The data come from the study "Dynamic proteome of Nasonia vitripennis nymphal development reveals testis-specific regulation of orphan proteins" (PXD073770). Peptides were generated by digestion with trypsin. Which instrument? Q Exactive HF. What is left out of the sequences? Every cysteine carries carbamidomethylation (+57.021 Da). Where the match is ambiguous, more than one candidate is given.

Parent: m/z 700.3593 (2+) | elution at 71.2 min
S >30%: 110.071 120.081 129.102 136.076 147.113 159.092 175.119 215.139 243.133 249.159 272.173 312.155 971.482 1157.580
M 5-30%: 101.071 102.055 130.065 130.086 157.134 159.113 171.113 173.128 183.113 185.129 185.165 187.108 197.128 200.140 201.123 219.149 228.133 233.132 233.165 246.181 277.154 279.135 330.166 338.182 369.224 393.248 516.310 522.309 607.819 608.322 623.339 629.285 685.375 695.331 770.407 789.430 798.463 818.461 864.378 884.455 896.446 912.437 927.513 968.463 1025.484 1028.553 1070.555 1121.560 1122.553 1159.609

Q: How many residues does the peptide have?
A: It has 12 residues.

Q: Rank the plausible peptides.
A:
1) LESVSNFTEFVK (prob. 99%)

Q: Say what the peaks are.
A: 215.14 -> a2; 243.13 -> b2; 129.10 -> y1-H2O; 971.48 -> y8; 1157.58 -> y10; 120.08 -> Imm-F; 147.11 -> y1; 312.16 -> b3-H2O; 330.17 -> b3; 102.06 -> Imm-E; 130.09 -> y1-NH3; 623.34 -> y5; 884.46 -> y7; 393.25 -> y3; 1070.56 -> y9; 770.41 -> y6; 246.18 -> y2

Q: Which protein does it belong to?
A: Alpha-catulin (A0A7M7H240), residues 198 to 209; it is shared, with other genes numbering 3.